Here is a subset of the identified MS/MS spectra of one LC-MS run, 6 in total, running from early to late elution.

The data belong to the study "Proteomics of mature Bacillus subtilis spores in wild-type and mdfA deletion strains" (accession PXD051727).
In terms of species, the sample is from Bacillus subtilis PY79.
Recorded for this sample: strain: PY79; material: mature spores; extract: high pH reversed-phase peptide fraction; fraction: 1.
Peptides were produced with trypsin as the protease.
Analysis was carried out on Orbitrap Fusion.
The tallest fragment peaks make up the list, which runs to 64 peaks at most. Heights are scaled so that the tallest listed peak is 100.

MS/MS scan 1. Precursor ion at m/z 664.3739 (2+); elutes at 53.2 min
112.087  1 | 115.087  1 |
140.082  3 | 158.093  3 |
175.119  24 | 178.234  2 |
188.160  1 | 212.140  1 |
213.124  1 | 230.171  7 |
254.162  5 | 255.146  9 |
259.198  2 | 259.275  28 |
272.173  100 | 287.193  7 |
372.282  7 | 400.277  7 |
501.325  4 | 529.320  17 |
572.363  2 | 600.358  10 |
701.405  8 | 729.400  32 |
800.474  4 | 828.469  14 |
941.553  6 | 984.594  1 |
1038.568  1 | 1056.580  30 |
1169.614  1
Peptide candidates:
#1 (+229.16)-GIEAEVLDPR, 0.99
What each peak is:
112.087  1 (imm R-NH3) | 115.087  1 (?) |
140.082  3 (?) | 158.093  3 (y1-NH3) |
175.119  24 (y1) | 178.234  2 (?) |
188.160  1 (?) | 212.140  1 (?) |
213.124  1 (?) | 230.171  7 (intact tag) |
254.162  5 (y2-H2O) | 255.146  9 (y2-NH3) |
259.198  2 (a1) | 259.275  28 (?) |
272.173  100 (y2) | 287.193  7 (b1) |
372.282  7 (a2) | 400.277  7 (b2) |
501.325  4 (a3) | 529.320  17 (b3) |
572.363  2 (a4) | 600.358  10 (b4) |
701.405  8 (a5) | 729.400  32 (b5) |
800.474  4 (a6) | 828.469  14 (b6) |
941.553  6 (b7) | 984.594  1 (?) |
1038.568  1 (b8-H2O) | 1056.580  30 (b8) |
1169.614  1 (?)

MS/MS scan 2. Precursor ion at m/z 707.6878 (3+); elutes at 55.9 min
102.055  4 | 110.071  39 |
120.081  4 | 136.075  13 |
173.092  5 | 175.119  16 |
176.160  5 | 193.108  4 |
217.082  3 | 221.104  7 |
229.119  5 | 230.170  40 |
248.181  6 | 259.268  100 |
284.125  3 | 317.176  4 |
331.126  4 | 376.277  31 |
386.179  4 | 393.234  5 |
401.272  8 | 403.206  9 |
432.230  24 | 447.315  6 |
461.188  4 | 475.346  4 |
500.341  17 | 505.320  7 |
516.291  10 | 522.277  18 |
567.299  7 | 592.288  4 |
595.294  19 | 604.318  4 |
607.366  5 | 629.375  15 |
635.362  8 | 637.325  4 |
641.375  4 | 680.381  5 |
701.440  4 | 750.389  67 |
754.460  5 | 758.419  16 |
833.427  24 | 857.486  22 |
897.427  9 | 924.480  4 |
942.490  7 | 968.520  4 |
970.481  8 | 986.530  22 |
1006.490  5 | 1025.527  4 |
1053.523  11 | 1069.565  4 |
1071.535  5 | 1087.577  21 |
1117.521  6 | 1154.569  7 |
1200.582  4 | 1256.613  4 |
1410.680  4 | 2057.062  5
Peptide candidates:
#1 (+229.16)-YEIDM(+15.99)HTEVEIIGGNR, 0.99
What each peak is:
102.055  4 (imm E) | 110.071  39 (imm H) |
120.081  4 (?) | 136.075  13 (imm Y) |
173.092  5 (?) | 175.119  16 (y1) |
176.160  5 (?) | 193.108  4 (?) |
217.082  3 (?) | 221.104  7 (?) |
229.119  5 (int(ID)) | 230.170  40 (intact tag) |
248.181  6 (?) | 259.268  100 (?) |
284.125  3 (?) | 317.176  4 (?) |
331.126  4 (?) | 376.277  31 (?) |
386.179  4 (y4-NH3) | 393.234  5 (b1) |
401.272  8 (?) | 403.206  9 (y4) |
432.230  24 (?) | 447.315  6 (?) |
461.188  4 (?) | 475.346  4 (?) |
500.341  17 (?) | 505.320  7 (?) |
516.291  10 (y5) | 522.277  18 (b2) |
567.299  7 (?) | 592.288  4 (?) |
595.294  19 (?) | 604.318  4 (?) |
607.366  5 (a3) | 629.375  15 (y6) |
635.362  8 (b3) | 637.325  4 (?) |
641.375  4 (?) | 680.381  5 (?) |
701.440  4 (?) | 750.389  67 (b4) |
754.460  5 (?) | 758.419  16 (y7) |
833.427  24 (b5-CH4SO) | 857.486  22 (y8) |
897.427  9 (b5) | 924.480  4 (?) |
942.490  7 (?) | 968.520  4 (y9-H2O) |
970.481  8 (b6-CH4SO) | 986.530  22 (y9) |
1006.490  5 (?) | 1025.527  4 (?) |
1053.523  11 (?) | 1069.565  4 (y10-H2O) |
1071.535  5 (b7-CH4SO) | 1087.577  21 (y10) |
1117.521  6 (b7-H2O) | 1154.569  7 (?) |
1200.582  4 (b8-CH4SO) | 1256.613  4 (?) |
1410.680  4 (?) | 2057.062  5 (?)

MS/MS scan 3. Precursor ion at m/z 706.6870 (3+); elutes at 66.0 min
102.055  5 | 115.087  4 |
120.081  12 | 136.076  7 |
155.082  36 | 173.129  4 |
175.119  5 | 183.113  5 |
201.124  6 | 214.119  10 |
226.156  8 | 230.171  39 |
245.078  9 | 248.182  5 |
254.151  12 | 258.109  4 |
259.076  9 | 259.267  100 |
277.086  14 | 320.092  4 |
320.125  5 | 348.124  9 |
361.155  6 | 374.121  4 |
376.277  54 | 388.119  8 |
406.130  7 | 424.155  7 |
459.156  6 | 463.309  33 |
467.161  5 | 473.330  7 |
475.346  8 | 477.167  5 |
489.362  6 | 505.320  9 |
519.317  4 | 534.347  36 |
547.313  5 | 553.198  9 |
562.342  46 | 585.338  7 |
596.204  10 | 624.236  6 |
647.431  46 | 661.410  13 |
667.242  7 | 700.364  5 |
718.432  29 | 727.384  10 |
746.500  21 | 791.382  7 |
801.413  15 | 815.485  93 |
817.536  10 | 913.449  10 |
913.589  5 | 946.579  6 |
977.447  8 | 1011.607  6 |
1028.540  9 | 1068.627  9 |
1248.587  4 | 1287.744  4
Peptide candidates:
#1 (+229.16)-M(+15.99)AVEDADLNITDEIAPR, 0.90
What each peak is:
102.055  5 (imm E) | 115.087  4 (?) |
120.081  12 (?) | 136.076  7 (?) |
155.082  36 (?) | 173.129  4 (?) |
175.119  5 (y1) | 183.113  5 (?) |
201.124  6 (?) | 214.119  10 (?) |
226.156  8 (?) | 230.171  39 (intact tag) |
245.078  9 (?) | 248.182  5 (?) |
254.151  12 (?) | 258.109  4 (?) |
259.076  9 (?) | 259.267  100 (?) |
277.086  14 (?) | 320.092  4 (?) |
320.125  5 (?) | 348.124  9 (?) |
361.155  6 (?) | 374.121  4 (?) |
376.277  54 (?) | 388.119  8 (?) |
406.130  7 (?) | 424.155  7 (?) |
459.156  6 (?) | 463.309  33 (?) |
467.161  5 (?) | 473.330  7 (?) |
475.346  8 (?) | 477.167  5 (?) |
489.362  6 (?) | 505.320  9 (?) |
519.317  4 (a3) | 534.347  36 (?) |
547.313  5 (b3) | 553.198  9 (?) |
562.342  46 (?) | 585.338  7 (y5) |
596.204  10 (?) | 624.236  6 (?) |
647.431  46 (?) | 661.410  13 (?) |
667.242  7 (?) | 700.364  5 (y6) |
718.432  29 (?) | 727.384  10 (b5-CH4SO) |
746.500  21 (?) | 791.382  7 (b5) |
801.413  15 (y7) | 815.485  93 (?) |
817.536  10 (?) | 913.449  10 (b7-CH4SO) |
913.589  5 (?) | 946.579  6 (?) |
977.447  8 (b7) | 1011.607  6 (?) |
1028.540  9 (y9) | 1068.627  9 (?) |
1248.587  4 (?) | 1287.744  4 (?)

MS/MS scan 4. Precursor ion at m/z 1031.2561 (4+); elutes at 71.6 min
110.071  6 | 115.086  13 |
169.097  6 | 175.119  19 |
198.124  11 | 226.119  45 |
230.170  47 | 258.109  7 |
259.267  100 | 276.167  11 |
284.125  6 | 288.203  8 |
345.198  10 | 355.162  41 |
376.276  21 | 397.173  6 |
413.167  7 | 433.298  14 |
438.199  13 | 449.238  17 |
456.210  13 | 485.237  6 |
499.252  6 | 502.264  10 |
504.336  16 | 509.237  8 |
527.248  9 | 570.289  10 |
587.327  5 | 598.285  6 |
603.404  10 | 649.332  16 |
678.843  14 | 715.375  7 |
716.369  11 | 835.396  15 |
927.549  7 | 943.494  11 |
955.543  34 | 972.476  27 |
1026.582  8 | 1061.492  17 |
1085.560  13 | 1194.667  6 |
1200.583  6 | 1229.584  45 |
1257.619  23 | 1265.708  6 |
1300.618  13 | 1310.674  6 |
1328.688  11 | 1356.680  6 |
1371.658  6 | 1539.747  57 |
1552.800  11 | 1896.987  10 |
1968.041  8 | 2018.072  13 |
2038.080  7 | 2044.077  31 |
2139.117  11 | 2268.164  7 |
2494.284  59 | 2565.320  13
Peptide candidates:
#1 (+229.16)-GQYHAGEIDGVPVPAYTDEDNVAPDSNTETFVAGK(+229.16), 0.90
What each peak is:
110.071  6 (imm H) | 115.086  13 (?) |
169.097  6 (?) | 175.119  19 (?) |
198.124  11 (?) | 226.119  45 (?) |
230.170  47 (intact tag) | 258.109  7 (int(AGE)) |
259.267  100 (?) | 276.167  11 (?) |
284.125  6 (int(APD)) | 288.203  8 (?) |
345.198  10 (?) | 355.162  41 (?) |
376.276  21 (y1) | 397.173  6 (?) |
413.167  7 (?) | 433.298  14 (y2) |
438.199  13 (?) | 449.238  17 (?) |
456.210  13 (?) | 485.237  6 (?) |
499.252  6 (?) | 502.264  10 (?) |
504.336  16 (y3) | 509.237  8 (?) |
527.248  9 (?) | 570.289  10 (?) |
587.327  5 (?) | 598.285  6 (?) |
603.404  10 (y4) | 649.332  16 (?) |
678.843  14 (b11²⁺) | 715.375  7 (b4) |
716.369  11 (?) | 835.396  15 (?) |
927.549  7 (?) | 943.494  11 (?) |
955.543  34 (?) | 972.476  27 (b7) |
1026.582  8 (?) | 1061.492  17 (?) |
1085.560  13 (b8) | 1194.667  6 (?) |
1200.583  6 (b9) | 1229.584  45 (b21²⁺) |
1257.619  23 (b10) | 1265.708  6 (?) |
1300.618  13 (?) | 1310.674  6 (?) |
1328.688  11 (a11) | 1356.680  6 (b11) |
1371.658  6 (?) | 1539.747  57 (?) |
1552.800  11 (b13) | 1896.987  10 (?) |
1968.041  8 (?) | 2018.072  13 (?) |
2038.080  7 (?) | 2044.077  31 (?) |
2139.117  11 (?) | 2268.164  7 (?) |
2494.284  59 (?) | 2565.320  13 (?)
Probable co-eluting peptide: (+229.16)-DIEEVQVLEVIDHHR [z=2] - 175.119 [y1], 449.238 [y3], 587.327 [b3], 716.369 [b4], 943.494 [b6]

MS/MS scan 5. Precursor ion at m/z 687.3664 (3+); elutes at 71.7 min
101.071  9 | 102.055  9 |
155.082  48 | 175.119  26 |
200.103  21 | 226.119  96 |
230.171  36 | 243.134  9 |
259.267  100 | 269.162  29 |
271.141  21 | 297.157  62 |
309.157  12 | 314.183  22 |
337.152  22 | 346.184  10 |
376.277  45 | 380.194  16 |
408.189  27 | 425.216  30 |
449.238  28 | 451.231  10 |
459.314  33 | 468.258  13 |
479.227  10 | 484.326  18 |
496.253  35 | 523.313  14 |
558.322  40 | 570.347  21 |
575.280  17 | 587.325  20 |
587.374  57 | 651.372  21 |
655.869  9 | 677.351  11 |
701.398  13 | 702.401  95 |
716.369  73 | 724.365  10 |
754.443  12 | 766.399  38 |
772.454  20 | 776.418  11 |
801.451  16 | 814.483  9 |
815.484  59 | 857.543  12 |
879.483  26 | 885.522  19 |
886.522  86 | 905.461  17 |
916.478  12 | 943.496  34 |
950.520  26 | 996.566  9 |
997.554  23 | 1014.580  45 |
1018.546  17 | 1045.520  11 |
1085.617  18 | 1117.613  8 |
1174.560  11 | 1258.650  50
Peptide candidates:
#1 (+229.16)-DIEEVQVLEVIDHHR, 0.90
What each peak is:
101.071  9 (imm Q) | 102.055  9 (imm E) |
155.082  48 (?) | 175.119  26 (y1) |
200.103  21 (?) | 226.119  96 (?) |
230.171  36 (intact tag) | 243.134  9 (?) |
259.267  100 (?) | 269.162  29 (?) |
271.141  21 (?) | 297.157  62 (?) |
309.157  12 (?) | 314.183  22 (?) |
337.152  22 (?) | 346.184  10 (?) |
376.277  45 (?) | 380.194  16 (?) |
408.189  27 (?) | 425.216  30 (?) |
449.238  28 (y3) | 451.231  10 (?) |
459.314  33 (?) | 468.258  13 (?) |
479.227  10 (?) | 484.326  18 (?) |
496.253  35 (?) | 523.313  14 (?) |
558.322  40 (?) | 570.347  21 (?) |
575.280  17 (?) | 587.325  20 (b3) |
587.374  57 (?) | 651.372  21 (?) |
655.869  9 (?) | 677.351  11 (y5) |
701.398  13 (?) | 702.401  95 (?) |
716.369  73 (b4) | 724.365  10 (?) |
754.443  12 (?) | 766.399  38 (?) |
772.454  20 (?) | 776.418  11 (y6) |
801.451  16 (?) | 814.483  9 (?) |
815.484  59 (?) | 857.543  12 (?) |
879.483  26 (?) | 885.522  19 (?) |
886.522  86 (?) | 905.461  17 (y7) |
916.478  12 (?) | 943.496  34 (b6) |
950.520  26 (?) | 996.566  9 (?) |
997.554  23 (?) | 1014.580  45 (?) |
1018.546  17 (y8) | 1045.520  11 (?) |
1085.617  18 (?) | 1117.613  8 (y9) |
1174.560  11 (?) | 1258.650  50 (?)
Probable co-eluting peptide: (+229.16)-RGDITIEEDLIEEAAR [z=3] - 558.322 [b3], 575.280 [y5], 772.454 [b5], 801.451 [y7], 916.478 [y8], 1014.580 [b7], 1045.520 [y9], 1174.560 [y10], 1258.650 [b9]

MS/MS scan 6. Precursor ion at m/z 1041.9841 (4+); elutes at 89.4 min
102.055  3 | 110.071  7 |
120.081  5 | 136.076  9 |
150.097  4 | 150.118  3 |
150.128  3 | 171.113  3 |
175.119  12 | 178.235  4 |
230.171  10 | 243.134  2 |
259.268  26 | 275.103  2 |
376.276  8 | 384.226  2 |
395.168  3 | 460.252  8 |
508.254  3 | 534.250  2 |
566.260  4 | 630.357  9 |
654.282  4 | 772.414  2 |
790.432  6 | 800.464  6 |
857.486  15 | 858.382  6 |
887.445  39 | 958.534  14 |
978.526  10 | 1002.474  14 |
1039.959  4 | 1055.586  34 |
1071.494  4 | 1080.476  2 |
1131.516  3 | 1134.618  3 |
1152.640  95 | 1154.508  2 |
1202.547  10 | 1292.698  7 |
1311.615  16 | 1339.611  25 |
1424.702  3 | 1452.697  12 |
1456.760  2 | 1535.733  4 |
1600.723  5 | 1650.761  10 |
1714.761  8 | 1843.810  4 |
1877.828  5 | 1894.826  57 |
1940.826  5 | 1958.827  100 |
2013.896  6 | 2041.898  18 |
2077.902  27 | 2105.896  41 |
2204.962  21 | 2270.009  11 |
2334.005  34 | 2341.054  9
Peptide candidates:
#1 (+229.16)-EREAGNDEAHLM(+15.99)DEDFVEALEYGM(+15.99)PPTGGLGIGIDR, 0.90
What each peak is:
102.055  3 (imm E) | 110.071  7 (imm H) |
120.081  5 (imm F) | 136.076  9 (imm Y) |
150.097  4 (?) | 150.118  3 (?) |
150.128  3 (?) | 171.113  3 (?) |
175.119  12 (y1) | 178.235  4 (?) |
230.171  10 (intact tag) | 243.134  2 (?) |
259.268  26 (?) | 275.103  2 (?) |
376.276  8 (?) | 384.226  2 (?) |
395.168  3 (?) | 460.252  8 (y4) |
508.254  3 (?) | 534.250  2 (?) |
566.260  4 (?) | 630.357  9 (y6) |
654.282  4 (?) | 772.414  2 (b5) |
790.432  6 (?) | 800.464  6 (y8) |
857.486  15 (y9) | 858.382  6 (?) |
887.445  39 (?) | 958.534  14 (y10) |
978.526  10 (?) | 1002.474  14 (?) |
1039.959  4 (?) | 1055.586  34 (y11) |
1071.494  4 (?) | 1080.476  2 (?) |
1131.516  3 (?) | 1134.618  3 (?) |
1152.640  95 (y12) | 1154.508  2 (?) |
1202.547  10 (?) | 1292.698  7 (y14-CH4SO) |
1311.615  16 (?) | 1339.611  25 (?) |
1424.702  3 (?) | 1452.697  12 (?) |
1456.760  2 (?) | 1535.733  4 (?) |
1600.723  5 (?) | 1650.761  10 (?) |
1714.761  8 (?) | 1843.810  4 (?) |
1877.828  5 (?) | 1894.826  57 (?) |
1940.826  5 (b15-NH3) | 1958.827  100 (?) |
2013.896  6 (?) | 2041.898  18 (?) |
2077.902  27 (?) | 2105.896  41 (?) |
2204.962  21 (?) | 2270.009  11 (?) |
2334.005  34 (?) | 2341.054  9 (?)